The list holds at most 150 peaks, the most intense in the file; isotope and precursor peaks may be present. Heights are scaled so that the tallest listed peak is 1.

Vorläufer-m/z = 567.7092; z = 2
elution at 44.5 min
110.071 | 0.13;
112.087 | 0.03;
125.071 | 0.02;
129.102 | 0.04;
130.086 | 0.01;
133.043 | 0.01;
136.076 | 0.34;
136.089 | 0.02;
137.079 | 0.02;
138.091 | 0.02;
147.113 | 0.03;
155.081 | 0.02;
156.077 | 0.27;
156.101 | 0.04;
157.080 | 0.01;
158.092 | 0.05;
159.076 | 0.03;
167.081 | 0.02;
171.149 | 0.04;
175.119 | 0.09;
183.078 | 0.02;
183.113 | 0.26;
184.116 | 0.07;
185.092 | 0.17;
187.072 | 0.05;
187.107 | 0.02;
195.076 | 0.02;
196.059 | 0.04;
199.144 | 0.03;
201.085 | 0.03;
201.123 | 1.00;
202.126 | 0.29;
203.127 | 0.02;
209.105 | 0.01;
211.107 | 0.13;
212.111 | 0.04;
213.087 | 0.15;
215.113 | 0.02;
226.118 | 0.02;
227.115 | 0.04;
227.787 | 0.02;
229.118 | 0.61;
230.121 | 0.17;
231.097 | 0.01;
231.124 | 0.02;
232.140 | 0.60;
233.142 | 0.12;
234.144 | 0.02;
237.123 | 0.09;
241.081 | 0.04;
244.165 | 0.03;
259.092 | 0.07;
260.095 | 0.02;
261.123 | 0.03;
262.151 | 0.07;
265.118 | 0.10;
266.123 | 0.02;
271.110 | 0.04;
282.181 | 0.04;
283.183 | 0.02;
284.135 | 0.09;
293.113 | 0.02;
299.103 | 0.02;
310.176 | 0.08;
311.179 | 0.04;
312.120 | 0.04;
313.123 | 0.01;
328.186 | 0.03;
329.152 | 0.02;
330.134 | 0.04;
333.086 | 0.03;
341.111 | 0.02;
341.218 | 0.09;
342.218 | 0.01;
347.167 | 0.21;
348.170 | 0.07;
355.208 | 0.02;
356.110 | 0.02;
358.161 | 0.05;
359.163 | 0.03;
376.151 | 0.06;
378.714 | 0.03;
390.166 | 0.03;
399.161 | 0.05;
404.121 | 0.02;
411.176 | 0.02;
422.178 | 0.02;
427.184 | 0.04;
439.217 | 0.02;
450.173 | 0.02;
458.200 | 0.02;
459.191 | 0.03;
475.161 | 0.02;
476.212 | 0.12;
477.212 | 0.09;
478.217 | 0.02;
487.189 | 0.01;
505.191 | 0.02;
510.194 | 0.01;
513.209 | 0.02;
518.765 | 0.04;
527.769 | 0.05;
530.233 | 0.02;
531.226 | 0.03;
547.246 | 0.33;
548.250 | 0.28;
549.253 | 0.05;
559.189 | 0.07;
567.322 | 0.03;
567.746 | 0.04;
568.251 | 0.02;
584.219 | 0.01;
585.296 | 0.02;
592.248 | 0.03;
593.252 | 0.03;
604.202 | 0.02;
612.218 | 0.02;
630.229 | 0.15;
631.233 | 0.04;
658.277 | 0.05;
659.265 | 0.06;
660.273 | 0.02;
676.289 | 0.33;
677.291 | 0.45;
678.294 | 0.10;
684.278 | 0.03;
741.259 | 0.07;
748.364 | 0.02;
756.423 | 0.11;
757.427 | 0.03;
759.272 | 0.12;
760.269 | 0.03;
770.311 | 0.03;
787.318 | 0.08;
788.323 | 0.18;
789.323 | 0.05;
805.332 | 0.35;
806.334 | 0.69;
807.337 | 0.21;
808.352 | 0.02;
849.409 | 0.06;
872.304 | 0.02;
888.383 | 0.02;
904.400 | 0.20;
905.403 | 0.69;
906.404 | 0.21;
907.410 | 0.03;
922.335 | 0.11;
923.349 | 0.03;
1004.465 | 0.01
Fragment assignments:
  156.077 y1
  227.115 y2
  284.135 y3
  399.161 y4
  559.189 y5
  630.229 y6
  759.272 y7
  922.335 y8
  510.194 y9++
  213.087 b2
  376.151 b3
  505.191 b4
  209.105 y2-H2O
  266.123 y3-H2O
  612.218 y6-H2O
  741.259 y7-H2O
  195.076 b2-H2O
  185.092 a2
  110.071 imm(H)
  133.043 imm(C(cam))
  136.076 imm(Y)
  137.079 imm(Y) iso1
  157.080 y1 iso1
  631.233 y6 iso1
  760.269 y7 iso1
Top candidate: DPYEAC(cam)DGAH
Probability: 99%
Mods: carbamidomethylation on C6
Chemical formula: C46H63N13O19S
Source protein: UDP-glucose 6-dehydrogenase (Ugdh, O70475)
Location: 400-409
Cleavage: one end was not made by the enzyme
Order taken from the database: none

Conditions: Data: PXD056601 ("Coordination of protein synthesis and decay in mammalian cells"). The biological material was derived from Mus musculus. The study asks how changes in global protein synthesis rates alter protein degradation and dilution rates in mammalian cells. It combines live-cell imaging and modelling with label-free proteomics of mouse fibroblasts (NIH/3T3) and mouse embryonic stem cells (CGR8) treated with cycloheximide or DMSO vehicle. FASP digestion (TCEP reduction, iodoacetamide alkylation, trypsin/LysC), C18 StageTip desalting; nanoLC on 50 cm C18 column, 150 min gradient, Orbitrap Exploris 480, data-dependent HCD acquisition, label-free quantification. Enzyme used for proteolysis: trypsin. Acquired on Orbitrap Exploris 480 with HCD.